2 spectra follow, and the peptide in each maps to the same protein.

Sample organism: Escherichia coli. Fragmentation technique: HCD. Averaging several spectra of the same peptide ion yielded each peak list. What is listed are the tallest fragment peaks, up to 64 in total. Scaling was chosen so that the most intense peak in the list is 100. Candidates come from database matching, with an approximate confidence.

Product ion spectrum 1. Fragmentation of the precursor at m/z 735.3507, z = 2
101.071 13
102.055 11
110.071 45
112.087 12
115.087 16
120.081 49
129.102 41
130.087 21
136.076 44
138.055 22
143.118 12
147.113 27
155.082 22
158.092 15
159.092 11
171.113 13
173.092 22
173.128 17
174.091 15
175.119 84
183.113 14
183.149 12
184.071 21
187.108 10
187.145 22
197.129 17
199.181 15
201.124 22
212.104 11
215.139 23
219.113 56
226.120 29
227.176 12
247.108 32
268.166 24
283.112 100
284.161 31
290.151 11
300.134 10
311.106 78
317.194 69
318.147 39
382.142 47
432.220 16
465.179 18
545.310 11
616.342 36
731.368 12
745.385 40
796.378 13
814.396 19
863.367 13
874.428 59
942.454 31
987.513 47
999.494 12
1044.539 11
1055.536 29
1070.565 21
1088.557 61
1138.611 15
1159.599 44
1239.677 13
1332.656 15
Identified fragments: 175.119 y1 +R; 317.194 y3 +AA; 432.220 y4 +D; 545.310 y5 +I; 616.342 y6 +A; 745.385 y7 +E; 874.428 y8 +E; 987.513 y9 +L; 1088.557 y10 +T; 1159.599 y11 +A; 311.106 b2 +M(+15.99)Y; 382.142 b3 +A; 158.092 y1-NH3; 247.108 b2-CH4SO; 318.147 b3-CH4SO; 465.179 b4-H2O; 283.112 a2; 155.082 int. AT-H2O; 173.092 int. AT; 187.145 int. TL-CO; 197.129 int. TL-H2O; 215.139 int. TL; 102.055 imm. E; 112.087 imm. R-NH3; 136.076 imm. Y
Best candidate: M(+15.99)YATLEEAIDAAR (confident, 99%)

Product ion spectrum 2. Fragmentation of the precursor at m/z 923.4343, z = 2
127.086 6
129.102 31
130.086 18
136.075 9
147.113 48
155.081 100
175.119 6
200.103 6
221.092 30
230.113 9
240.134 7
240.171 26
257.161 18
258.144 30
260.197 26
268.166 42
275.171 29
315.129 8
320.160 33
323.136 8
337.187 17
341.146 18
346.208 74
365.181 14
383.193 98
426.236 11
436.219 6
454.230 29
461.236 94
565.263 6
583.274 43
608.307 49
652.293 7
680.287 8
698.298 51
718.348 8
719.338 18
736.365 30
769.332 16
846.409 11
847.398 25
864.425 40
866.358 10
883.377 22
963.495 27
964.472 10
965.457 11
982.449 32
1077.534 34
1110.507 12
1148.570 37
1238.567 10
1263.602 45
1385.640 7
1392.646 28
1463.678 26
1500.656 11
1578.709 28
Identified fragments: 147.113 y1 +K; 275.171 y2 +Q; 346.208 y3 +A; 461.236 y4 +N(+0.98); 608.307 y5 +F; 736.365 y6 +Q; 864.425 y7 +Q; 963.495 y8 +V; 1077.534 y9 +N; 1148.570 y10 +A; 1263.602 y11 +D; 1392.646 y12 +E; 1463.678 y13 +A; 1578.709 y14 +D; 846.409 y15++ +I; 155.081 b2 +PG; 268.166 b3 +I; 383.193 b4 +D; 454.230 b5 +A; 583.274 b6 +E; 698.298 b7 +D; 769.332 b8 +A; 883.377 b9 +N; 982.449 b10 +V; 1110.507 b11 +Q; 1238.567 b12 +Q; 1385.640 b13 +F; 1500.656 b14 +N(+0.98); 129.102 y1-H2O; 130.086 y1-NH3; 257.161 y2-H2O; 258.144 y2-NH3; 719.338 y6-NH3; 847.398 y7-NH3; 365.181 b4-H2O; 436.219 b5-H2O; 565.263 b6-H2O; 680.287 b7-H2O; 866.358 b9-NH3; 127.086 a2; 240.171 a3; 426.236 a5; 200.103 int. AQ; 315.129 int. N(+0.98)AQ
Best candidate: PGIDAEDANVQQFN(+0.98)AQK (confident, 99%)

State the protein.
Acidic protein MsyB (msyB, P25738).

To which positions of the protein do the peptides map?
MYATLEEAIDAAR (3-15), PGIDAEDANVQQFNAQK (23-39).

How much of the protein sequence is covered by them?
Out of 124 residues, 30; that is 24%.